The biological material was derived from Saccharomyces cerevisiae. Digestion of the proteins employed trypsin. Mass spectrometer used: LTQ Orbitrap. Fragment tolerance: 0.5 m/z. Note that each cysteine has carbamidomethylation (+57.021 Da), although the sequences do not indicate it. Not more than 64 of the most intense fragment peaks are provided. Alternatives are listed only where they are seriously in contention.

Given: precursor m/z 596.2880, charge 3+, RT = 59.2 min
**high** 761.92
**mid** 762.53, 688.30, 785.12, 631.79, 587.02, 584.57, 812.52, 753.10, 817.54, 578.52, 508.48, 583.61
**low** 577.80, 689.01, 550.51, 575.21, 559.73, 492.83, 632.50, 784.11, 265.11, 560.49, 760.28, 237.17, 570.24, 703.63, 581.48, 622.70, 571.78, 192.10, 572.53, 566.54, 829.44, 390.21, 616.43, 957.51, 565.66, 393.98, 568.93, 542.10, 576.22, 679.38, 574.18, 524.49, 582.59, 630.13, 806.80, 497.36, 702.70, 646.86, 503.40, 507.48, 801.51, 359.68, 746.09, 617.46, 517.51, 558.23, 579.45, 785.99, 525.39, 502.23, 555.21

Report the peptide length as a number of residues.
A total of 14 residues.

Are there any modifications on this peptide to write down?
Yes, it bears a heavy SILAC label on R14.

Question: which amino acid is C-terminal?
R, that is, arginine.

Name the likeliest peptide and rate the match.
1. YTFIYDHEGTELHR(+6) | 99%

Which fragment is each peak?
ion	m/z
a2	237.17
b2	265.11
y8^2	492.83
y12^3	508.48
y9^2	550.51
y10^2	631.79
b5 or y11^2	688.30
y12-H2O^2	753.10
y12^2	761.92
y13^2	812.52

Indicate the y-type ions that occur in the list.
y8, y9, y10, y12 and y13.

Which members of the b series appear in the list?
b2.